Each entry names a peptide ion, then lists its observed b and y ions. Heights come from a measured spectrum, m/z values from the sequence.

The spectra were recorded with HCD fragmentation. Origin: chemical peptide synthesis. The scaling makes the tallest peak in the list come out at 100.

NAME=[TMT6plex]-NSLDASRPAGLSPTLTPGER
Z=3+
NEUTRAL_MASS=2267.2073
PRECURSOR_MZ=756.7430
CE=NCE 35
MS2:
175.119; 62 <y1>
181.095; 5 <y3²⁺>
344.213; 19 <b1>
431.245; 22 <b2>
435.738; 5 <y8²⁺>
458.236; 41 <y4>
487.267; 32 <b7²⁺>
544.329; 19 <b3>
559.283; 14 <y5>
599.823; 8 <b10²⁺>
648.351; 3 <y13²⁺>
656.365; 11 <b11²⁺>
659.356; 100 <b4>
672.367; 8 <y6>
699.881; 22 <b12²⁺>
730.393; 22 <b5>
748.407; 5 <b13²⁺>
769.918; 5 <y15²⁺>
773.415; 11 <y7>
798.931; 32 <b14²⁺>
805.436; 81 <y16²⁺>
817.425; 16 <b6>
855.473; 19 <b15²⁺>
862.950; 5 <y17²⁺>
870.468; 46 <y8>
905.997; 24 <b16²⁺>
919.492; 5 <y18²⁺>
957.500; 41 <y9>
963.008; 11 <y19²⁺>
983.034; 3 <b18²⁺>
1047.555; 24 <b19²⁺>
1070.579; 8 <b8>
1127.605; 19 <y11>
1198.638; 8 <b10>
1295.695; 78 <y13>

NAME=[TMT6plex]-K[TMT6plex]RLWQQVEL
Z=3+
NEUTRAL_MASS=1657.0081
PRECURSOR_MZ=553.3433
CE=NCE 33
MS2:
132.102; 24 <y1>
261.145; 6 <y2>
372.268; 1 <b2²⁺>
428.810; 1 <b3²⁺>
585.879; 19 <b5²⁺>
649.909; 100 <b6²⁺>
699.443; 57 <b7²⁺>
763.964; 61 <b8²⁺>

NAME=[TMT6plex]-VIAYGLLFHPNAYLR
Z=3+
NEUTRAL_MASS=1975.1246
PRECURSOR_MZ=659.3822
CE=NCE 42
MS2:
175.119; 17 <y1>
288.203; 3 <y2>
329.239; 19 <b1>
367.203; 2 <y6²⁺>
435.733; 3 <y7²⁺>
442.323; 18 <b2>
451.266; 2 <y3>
513.360; 29 <b3>
522.303; 5 <y4>
636.346; 8 <y5>
676.423; 15 <b4>
727.922; 2 <b11²⁺>
733.399; 100 <y6>
846.529; 41 <b6>
870.458; 12 <y7>
959.613; 17 <b7>
1017.526; 8 <y8>
1106.681; 4 <b8>
1130.611; 2 <y9>
1300.716; 1 <y11>

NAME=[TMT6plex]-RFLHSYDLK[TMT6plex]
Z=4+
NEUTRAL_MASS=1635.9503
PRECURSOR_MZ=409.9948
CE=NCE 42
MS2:
193.639; 11 <b1²⁺>
261.832; 7 <b4³⁺>
267.173; 10 <b2²⁺>
290.843; 3 <b5³⁺>
323.716; 12 <b3²⁺>
376.276; 100 <y1>
386.271; 8 <b1>
392.245; 45 <b4²⁺>
435.761; 18 <b5²⁺>
489.360; 22 <y2>
533.340; 4 <b2>
574.806; 7 <b7²⁺>
604.387; 10 <y3>
646.424; 9 <b3>

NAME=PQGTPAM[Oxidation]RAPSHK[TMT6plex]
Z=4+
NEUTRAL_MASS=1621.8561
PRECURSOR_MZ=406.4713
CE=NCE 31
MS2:
226.119; 35 <b2>
257.171; 65 <y2²⁺>
283.140; 6 <b3>
300.687; 5 <y3²⁺>
349.213; 16 <y4²⁺>
376.276; 100 <y1>
384.188; 19 <b4>
384.732; 5 <y5²⁺>
413.899; 89 <y9³⁺>
428.211; 5 <b8²⁺>
447.582; 8 <y10³⁺>
462.782; 11 <y6²⁺>
463.729; 6 <b9²⁺>
509.275; 5 <y12³⁺>
513.335; 25 <y2>
536.300; 11 <y7²⁺>
555.772; 5 <b11²⁺>
571.819; 22 <y8²⁺>
600.367; 11 <y3>
620.345; 71 <y9²⁺>
670.869; 10 <y10²⁺>
697.419; 14 <y4>
699.380; 8 <y11²⁺>
768.457; 3 <y5>

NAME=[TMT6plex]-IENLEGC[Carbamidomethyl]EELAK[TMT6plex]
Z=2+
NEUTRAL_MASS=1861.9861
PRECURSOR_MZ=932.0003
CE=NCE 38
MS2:
343.254; 71 <b1>
376.276; 100 <y1>
447.313; 69 <y2>
472.297; 72 <b2>
560.397; 44 <y3>
586.340; 71 <b3>
689.440; 24 <y4>
699.424; 37 <b4>
818.482; 12 <y5>
828.466; 44 <b5>
885.488; 14 <b6>
978.513; 7 <y6>
1035.534; 34 <y7>
1045.519; 10 <b7>
1164.577; 14 <y8>
1174.561; 11 <b8>
1277.661; 7 <y9>
1303.604; 20 <b9>
1391.704; 6 <y10>
1416.688; 8 <b10>
1487.725; 5 <b11>

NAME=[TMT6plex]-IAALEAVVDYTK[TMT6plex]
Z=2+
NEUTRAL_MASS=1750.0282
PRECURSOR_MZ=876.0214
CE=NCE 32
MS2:
343.254; 75 <b1>
376.276; 38 <y1>
414.291; 55 <b2>
477.323; 30 <y2>
485.328; 65 <b3>
598.413; 49 <b4>
640.387; 100 <y3>
727.455; 60 <b5>
755.414; 42 <y4>
798.492; 52 <b6>
854.482; 52 <y5>
897.561; 45 <b7>
953.551; 25 <y6>
996.629; 20 <b8>
1024.588; 33 <y7>
1111.656; 39 <b9>
1153.630; 26 <y8>
1266.714; 16 <y9>
1274.719; 5 <b10>
1337.751; 15 <y10>
1375.767; 5 <b11>
1408.788; 25 <y11>

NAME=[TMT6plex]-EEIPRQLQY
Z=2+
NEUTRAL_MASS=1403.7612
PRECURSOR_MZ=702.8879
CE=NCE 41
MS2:
182.081; 5 <y1>
310.140; 3 <y2>
359.213; 24 <b1>
427.750; 16 <b5²⁺>
488.255; 100 <b2>
491.780; 3 <b6²⁺>
548.322; 2 <b7²⁺>
551.282; 1 <y4>
601.339; 87 <b3>
612.351; 3 <b8²⁺>
698.392; 5 <b4>
707.383; 3 <y5>
804.436; 23 <y6>
854.493; 6 <b5>
917.520; 14 <y7>
982.552; 1 <b6>
1046.563; 12 <y8>

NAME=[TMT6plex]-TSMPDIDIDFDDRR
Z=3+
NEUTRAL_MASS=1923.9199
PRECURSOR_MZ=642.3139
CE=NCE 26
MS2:
166.114; 100 <y2²⁺>
175.119; 14 <y1>
223.627; 36 <y3²⁺>
331.220; 14 <y2>
354.675; 68 <y5²⁺>
412.188; 5 <y6²⁺>
418.250; 5 <b2>
468.730; 82 <y7²⁺>
549.290; 18 <b3>
582.786; 68 <y9²⁺>
761.370; 50 <b5>
874.454; 5 <b6>
875.911; 5 <b13²⁺>
989.481; 27 <b7>
1217.592; 9 <b9>
1594.714; 5 <y13>

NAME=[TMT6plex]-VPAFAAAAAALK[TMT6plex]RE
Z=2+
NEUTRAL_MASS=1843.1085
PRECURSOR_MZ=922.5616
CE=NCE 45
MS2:
304.162; 6 <y2>
329.239; 100 <b1>
426.291; 8 <b2>
497.328; 10 <b3>
644.397; 17 <b4>
715.434; 7 <b5>
916.578; 5 <y6>
987.615; 9 <y7>
999.582; 5 <b9>
1058.652; 6 <y8>
1129.689; 9 <y9>
1183.704; 5 <b11>
1200.726; 6 <y10>
1515.885; 24 <y13>

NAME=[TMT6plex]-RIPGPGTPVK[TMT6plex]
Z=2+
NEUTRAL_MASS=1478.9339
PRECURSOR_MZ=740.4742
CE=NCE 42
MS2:
376.276; 69 <y1>
386.271; 100 <b1>
414.263; 5 <y6²⁺>
491.300; 6 <y8²⁺>
499.355; 19 <b2>
572.397; 86 <y3>
653.430; 10 <b4>
673.445; 10 <y4>
807.504; 6 <b6>
827.519; 24 <y6>
884.540; 12 <y7>
981.593; 51 <y8>
1005.604; 4 <b8>
1094.677; 5 <y9>
1104.673; 5 <b9>

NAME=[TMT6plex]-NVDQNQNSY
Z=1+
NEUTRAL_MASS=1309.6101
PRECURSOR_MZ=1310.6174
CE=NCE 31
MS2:
344.213; 27 <b1>
443.282; 25 <b2>
558.308; 100 <b3>
686.367; 37 <b4>
800.410; 41 <b5>
928.469; 35 <b6>
1042.511; 35 <b7>
1129.544; 22 <b8>

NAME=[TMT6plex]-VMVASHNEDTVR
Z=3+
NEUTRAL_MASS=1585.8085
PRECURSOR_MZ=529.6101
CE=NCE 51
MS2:
175.119; 42 <y1>
274.187; 7 <y2>
329.239; 79 <b1>
375.235; 27 <y3>
460.279; 100 <b2>
490.262; 8 <y4>
559.348; 51 <b3>
619.305; 5 <y5>
630.385; 27 <b4>
717.417; 9 <b5>
733.348; 10 <y6>
870.406; 1 <y7>

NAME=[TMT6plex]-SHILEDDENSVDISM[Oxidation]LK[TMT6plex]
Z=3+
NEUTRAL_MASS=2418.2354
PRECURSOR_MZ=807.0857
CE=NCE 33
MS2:
227.634; 2 <b2²⁺>
284.176; 14 <b3²⁺>
317.202; 8 <b1>
318.701; 4 <y3²⁺>
340.718; 11 <b4²⁺>
362.217; 8 <y4²⁺>
376.276; 100 <y1>
405.240; 22 <b5²⁺>
418.759; 2 <y5²⁺>
454.261; 57 <b2>
462.753; 19 <b6²⁺>
489.360; 71 <y2>
520.267; 75 <b7²⁺>
567.345; 67 <b3>
584.788; 54 <b8²⁺>
636.395; 25 <y3>
641.809; 44 <b9²⁺>
680.429; 46 <b4>
685.325; 39 <b10²⁺>
723.427; 77 <y4>
792.373; 36 <b12²⁺>
809.472; 27 <b5>
836.511; 19 <y5>
924.499; 26 <b6>
951.538; 42 <y6>
1039.526; 30 <b7>
1050.607; 7 <y7>
1137.639; 6 <y8>
1168.568; 26 <b8>
1251.682; 4 <y9>
1282.611; 10 <b9>
1369.643; 5 <b10>
1468.712; 3 <b11>
1583.739; 7 <b12>